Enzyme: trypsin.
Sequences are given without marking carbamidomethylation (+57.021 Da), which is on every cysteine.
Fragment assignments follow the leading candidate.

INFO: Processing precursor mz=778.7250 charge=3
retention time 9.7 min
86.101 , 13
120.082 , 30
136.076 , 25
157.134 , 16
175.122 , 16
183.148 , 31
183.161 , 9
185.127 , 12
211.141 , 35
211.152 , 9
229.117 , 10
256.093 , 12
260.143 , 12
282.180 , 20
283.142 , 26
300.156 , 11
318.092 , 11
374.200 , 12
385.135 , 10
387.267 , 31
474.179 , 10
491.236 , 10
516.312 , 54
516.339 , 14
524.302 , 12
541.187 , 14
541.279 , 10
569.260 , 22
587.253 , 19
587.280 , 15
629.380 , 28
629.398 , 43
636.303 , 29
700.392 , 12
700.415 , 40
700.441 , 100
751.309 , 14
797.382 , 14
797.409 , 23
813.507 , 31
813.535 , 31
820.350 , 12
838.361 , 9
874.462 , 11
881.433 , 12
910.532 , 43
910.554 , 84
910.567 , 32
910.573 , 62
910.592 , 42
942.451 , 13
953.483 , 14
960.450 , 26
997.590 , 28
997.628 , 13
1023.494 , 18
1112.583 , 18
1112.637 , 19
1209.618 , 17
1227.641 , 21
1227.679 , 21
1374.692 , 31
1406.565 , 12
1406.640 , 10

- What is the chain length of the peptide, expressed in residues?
  It has 21 residues.

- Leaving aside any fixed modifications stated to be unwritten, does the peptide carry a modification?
  Yes. What should be reported: deamidation on N3.

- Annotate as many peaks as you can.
  175.122 -> y1 +R, 387.267 -> y3 +VI, 516.312 -> y4 +E, 629.398 -> y5 +L, 700.441 -> y6 +A, 813.507 -> y7 +L, 910.573 -> y8 +P, 997.590 -> y9 +S, 1112.637 -> y10 +D, 1227.641 -> y11 +D, 874.462 -> y15++, 185.127 -> b2 +AL, 300.156 -> b3 +N[Deamidated], 797.409 -> b8, 960.450 -> b9 +Y, 569.260 -> b6-H2O, 942.451 -> b9-H2O, 157.134 -> a2, 229.117 -> int(LN[Deamidated]), 282.180 -> int(PLA), 318.092 -> int(DDS), 636.303 -> int(PIYFD), 120.082 -> immonium F, 136.076 -> immonium Y

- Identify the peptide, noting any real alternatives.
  {"ALN[Deamidated]GTEPIYFDDSPLALEVIR": "high, 98%"}